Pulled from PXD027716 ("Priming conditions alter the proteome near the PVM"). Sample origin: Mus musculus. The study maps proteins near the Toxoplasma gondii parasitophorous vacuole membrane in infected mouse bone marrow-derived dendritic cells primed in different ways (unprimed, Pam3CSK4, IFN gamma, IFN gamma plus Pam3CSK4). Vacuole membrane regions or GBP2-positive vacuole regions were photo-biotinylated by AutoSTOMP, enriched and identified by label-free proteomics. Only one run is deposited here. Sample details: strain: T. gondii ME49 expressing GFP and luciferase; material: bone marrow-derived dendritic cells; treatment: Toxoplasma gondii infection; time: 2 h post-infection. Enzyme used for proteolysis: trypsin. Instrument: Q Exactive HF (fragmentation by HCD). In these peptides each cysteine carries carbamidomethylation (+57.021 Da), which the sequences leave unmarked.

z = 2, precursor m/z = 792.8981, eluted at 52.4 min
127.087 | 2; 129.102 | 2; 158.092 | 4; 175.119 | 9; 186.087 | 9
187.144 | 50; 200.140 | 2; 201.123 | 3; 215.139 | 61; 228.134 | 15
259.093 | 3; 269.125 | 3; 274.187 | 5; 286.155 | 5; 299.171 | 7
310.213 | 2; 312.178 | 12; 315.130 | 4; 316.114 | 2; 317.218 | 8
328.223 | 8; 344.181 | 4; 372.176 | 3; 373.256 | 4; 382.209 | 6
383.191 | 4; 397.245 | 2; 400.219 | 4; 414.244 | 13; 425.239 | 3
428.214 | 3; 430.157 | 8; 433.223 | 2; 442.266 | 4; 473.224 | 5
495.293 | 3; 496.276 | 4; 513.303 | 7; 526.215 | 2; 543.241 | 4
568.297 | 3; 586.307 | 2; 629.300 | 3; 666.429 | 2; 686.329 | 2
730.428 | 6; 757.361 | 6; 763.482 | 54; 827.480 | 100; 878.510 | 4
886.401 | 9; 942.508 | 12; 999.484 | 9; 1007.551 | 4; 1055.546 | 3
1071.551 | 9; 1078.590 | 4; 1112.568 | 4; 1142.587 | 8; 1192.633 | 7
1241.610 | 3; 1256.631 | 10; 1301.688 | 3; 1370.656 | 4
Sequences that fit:
1. TIEELLEQTTDHR 99%
Elemental formula: C66H109N19O26 | Error: +1.6 ppm | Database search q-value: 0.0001 | Protein: Interferon-induced very large GTPase 1 (Gvin1, Q80SU7)
What each peak is:
127.087 | 2 [?]; 129.102 | 2 [?]; 158.092 | 4 [y1-NH3]; 175.119 | 9 [y1]; 186.087 | 9 [?]
187.144 | 50 [a2]; 200.140 | 2 [?]; 201.123 | 3 [?]; 215.139 | 61 [b2]; 228.134 | 15 [?]
259.093 | 3 [?]; 269.125 | 3 [?]; 274.187 | 5 [?]; 286.155 | 5 [?]; 299.171 | 7 [?]
310.213 | 2 [?]; 312.178 | 12 [y2]; 315.130 | 4 [?]; 316.114 | 2 [?]; 317.218 | 8 [?]
328.223 | 8 [?]; 344.181 | 4 [b3]; 372.176 | 3 [IEE internal]; 373.256 | 4 [?]; 382.209 | 6 [?]
383.191 | 4 [?]; 397.245 | 2 [?]; 400.219 | 4 [?]; 414.244 | 13 [?]; 425.239 | 3 [?]
428.214 | 3 [?]; 430.157 | 8 [?]; 433.223 | 2 [?]; 442.266 | 4 [?]; 473.224 | 5 [b4]
495.293 | 3 [?]; 496.276 | 4 [?]; 513.303 | 7 [?]; 526.215 | 2 [?]; 543.241 | 4 [?]
568.297 | 3 [b5-H2O]; 586.307 | 2 [b5]; 629.300 | 3 [y5]; 666.429 | 2 [?]; 686.329 | 2 [?]
730.428 | 6 [?]; 757.361 | 6 [y6]; 763.482 | 54 [?]; 827.480 | 100 [?]; 878.510 | 4 [?]
886.401 | 9 [y7]; 942.508 | 12 [?]; 999.484 | 9 [y8]; 1007.551 | 4 [?]; 1055.546 | 3 [?]
1071.551 | 9 [?]; 1078.590 | 4 [?]; 1112.568 | 4 [y9]; 1142.587 | 8 [?]; 1192.633 | 7 [?]
1241.610 | 3 [y10]; 1256.631 | 10 [?]; 1301.688 | 3 [?]; 1370.656 | 4 [y11]
Likely interfering peptide: TLINAEDPPM[Oxidation]IVVR (2+, m/z 792.43): y2 274.187, b3 328.223, y3 373.256, b4 442.266, b5 513.303, y6 730.428, y7 827.480, y8 942.508, y9 1071.551, y10 1142.587, y11 1256.631